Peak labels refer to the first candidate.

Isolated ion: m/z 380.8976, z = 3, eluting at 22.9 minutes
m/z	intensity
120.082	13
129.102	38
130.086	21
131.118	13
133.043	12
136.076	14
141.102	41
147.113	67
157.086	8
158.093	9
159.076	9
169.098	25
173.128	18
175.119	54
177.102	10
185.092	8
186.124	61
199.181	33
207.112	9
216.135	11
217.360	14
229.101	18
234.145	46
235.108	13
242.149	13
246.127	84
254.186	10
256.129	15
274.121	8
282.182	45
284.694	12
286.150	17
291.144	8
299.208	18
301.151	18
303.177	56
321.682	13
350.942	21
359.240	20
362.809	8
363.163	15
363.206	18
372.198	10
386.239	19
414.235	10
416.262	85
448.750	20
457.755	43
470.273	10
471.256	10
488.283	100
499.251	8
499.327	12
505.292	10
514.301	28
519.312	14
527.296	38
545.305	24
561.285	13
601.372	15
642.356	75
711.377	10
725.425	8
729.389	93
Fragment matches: 175.12 y1+; 303.18 y2+; 416.26 y3+; 545.31 y4+; 642.36 y5+; 321.68 y5++; 729.39 y6+; 457.76 y7++; 514.30 y8++; 499.33 b4+; 725.43 b6+; 158.09 y1-NH3+; 286.15 y2-NH3+; 527.30 y4-H2O+; 711.38 y6-H2O+; 448.75 y7-H2O++; 505.29 y8-H2O++; 199.18 a2+; 386.24 internal LK[Carbamidomethyl]S; 499.25 internal K[Carbamidomethyl]SPE
Best hit: ILK[Carbamidomethyl]SPEIQR
Estimated confidence: 85%
Molecular formula: C50H89N15O15; Calculated monoisotopic mass: 1139.6663 Da; Error: +4.1 ppm; Matched intensity: 40%; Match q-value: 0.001; Protein: Large ribosomal subunit protein uL4 (RPL4, P36578); Protein's organism: Homo sapiens; Observed mass: 1139.671 Da; Stretches of unproven order: none

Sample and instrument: The biological material was derived from Homo sapiens. The protein sample was treated with trypsin for digestion. Setup: Q Exactive, HCD.